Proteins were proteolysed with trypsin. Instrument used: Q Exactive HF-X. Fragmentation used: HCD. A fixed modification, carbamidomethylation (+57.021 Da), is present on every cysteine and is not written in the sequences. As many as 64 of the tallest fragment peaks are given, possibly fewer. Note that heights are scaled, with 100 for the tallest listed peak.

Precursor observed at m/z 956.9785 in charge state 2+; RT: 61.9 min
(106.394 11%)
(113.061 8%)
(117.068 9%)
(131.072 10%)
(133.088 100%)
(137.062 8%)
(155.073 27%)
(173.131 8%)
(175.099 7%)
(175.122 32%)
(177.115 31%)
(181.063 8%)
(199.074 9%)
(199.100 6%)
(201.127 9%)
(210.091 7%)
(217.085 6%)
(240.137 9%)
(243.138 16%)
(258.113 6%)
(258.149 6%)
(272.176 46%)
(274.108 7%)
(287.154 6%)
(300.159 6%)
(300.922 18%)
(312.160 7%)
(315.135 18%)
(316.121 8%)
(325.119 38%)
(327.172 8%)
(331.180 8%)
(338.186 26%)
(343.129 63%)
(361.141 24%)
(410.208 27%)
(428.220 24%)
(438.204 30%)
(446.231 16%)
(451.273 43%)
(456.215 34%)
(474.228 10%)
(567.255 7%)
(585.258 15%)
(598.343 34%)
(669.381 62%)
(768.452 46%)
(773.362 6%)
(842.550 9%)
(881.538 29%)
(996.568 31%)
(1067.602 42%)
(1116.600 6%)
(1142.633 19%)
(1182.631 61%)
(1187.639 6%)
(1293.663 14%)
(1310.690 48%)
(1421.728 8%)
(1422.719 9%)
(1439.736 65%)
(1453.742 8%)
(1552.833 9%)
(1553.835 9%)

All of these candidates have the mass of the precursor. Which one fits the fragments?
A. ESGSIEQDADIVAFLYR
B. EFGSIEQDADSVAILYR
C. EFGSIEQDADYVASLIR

A
Looking at matched b and y ions, we get 16 for A, 3 for B and 1 for C.

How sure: 99%
Fragment assignments:
- 175.12: y1
- 338.19: y2
- 451.27: y3
- 598.34: y4
- 669.38: y5
- 768.45: y6
- 881.54: y7
- 996.57: y8
- 1067.60: y9
- 1182.63: y10
- 1310.69: y11
- 1439.74: y12
- 1552.83: y13
- 217.09: b2
- 274.11: b3
- 361.14: b4
- 474.23: b5
- 1293.66: y11-NH3
- 1421.73: y12-H2O
- 1422.72: y12-NH3
- 199.07: b2-H2O
- 343.13: b4-H2O
- 456.22: b5-H2O
- 585.26: b6-H2O
- 446.23: a5
- 173.13: internal SI-CO
- 201.13: internal SI
- 240.14: internal GSI-H2O
- 243.14: internal IE
- 258.11: internal EQ
- 258.15: internal GSI
- 300.16: internal ADI
- 315.14: internal QDA
- 1553.84: y13 13C